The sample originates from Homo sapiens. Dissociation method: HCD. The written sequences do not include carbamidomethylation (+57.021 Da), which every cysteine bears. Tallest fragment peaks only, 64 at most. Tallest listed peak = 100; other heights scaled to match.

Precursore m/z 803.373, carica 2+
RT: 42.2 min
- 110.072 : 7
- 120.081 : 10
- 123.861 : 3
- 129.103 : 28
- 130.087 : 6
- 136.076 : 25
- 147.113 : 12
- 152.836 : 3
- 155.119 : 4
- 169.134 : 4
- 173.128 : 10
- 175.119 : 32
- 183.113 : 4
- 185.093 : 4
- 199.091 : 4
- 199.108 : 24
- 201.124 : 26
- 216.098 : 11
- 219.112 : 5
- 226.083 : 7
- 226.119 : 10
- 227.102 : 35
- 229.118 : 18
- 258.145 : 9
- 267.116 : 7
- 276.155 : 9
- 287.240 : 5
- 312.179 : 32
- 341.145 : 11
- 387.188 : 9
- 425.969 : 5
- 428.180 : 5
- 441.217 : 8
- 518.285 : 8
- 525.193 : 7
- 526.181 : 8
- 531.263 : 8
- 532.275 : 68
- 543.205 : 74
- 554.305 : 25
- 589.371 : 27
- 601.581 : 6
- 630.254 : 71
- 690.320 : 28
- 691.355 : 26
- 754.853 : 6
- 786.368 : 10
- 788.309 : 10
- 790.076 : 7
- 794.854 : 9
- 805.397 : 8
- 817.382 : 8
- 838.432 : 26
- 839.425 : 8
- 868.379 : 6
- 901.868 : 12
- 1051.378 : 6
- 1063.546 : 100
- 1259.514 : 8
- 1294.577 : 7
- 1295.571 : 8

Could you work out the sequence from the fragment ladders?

The precursor ion (m/z 803.373, charge 2+) has a neutral mass of 1604.731 Da.

y ladder, read from the C-terminal end, beginning with water plus a proton (19.018):
y1 175.119: +156.101 = R
y2 312.179: +137.060 = H
y3 441.217: +129.038 = E
y4 554.305: +113.088 = L/I
y5 691.355: +137.050 = H
y6 838.432: +147.077 = F
y8 1063.546: +225.114 = possibly P + Q
Intact peptide (MH+) less the final y ion: 542.19 = residues not identified by this step

We read the b series from the N-terminus, starting from a proton (1.007):
b2 227.102: +226.095 = possibly E + P
b3 341.145: +114.043 = N
b4 428.180: +87.035 = S
b5 543.205: +115.025 = D
b 1294.577: +751.372 = residues not identified by this step
What is left from the last b ion to MH+ less water: 293.15 = possibly H + R

Combined: (226.095 Da)NSD(225.114 Da)FHLEHR. These steps give only the mass of each gap. Read L as L or I.

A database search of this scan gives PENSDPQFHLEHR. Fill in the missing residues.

PE accounts for the 226.095 gap (calc. 226.095).
PQ accounts for the 225.114 gap (calc. 225.111).
Total: 1604.733 Da calculated, 1604.731 Da from the precursor.

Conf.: confident
Identified fragments: 110.072 immonium H; 120.081 immonium F; 175.119 y1+; 199.108 a2+; 226.119 PQ internal; 227.102 b2+; 312.179 y2+; 341.145 b3+; 428.180 b4+; 441.217 y3+; 525.193 b5-H2O+; 526.181 b5-NH3+; 532.275 y8++; 543.205 b5+; 554.305 y4+; 690.320 y11++; 691.355 y5+; 754.853 y12++; 794.854 precursor-NH3++; 838.432 y6+; 1063.546 y8+; 1294.577 b11+; 1295.571 b11+ M+1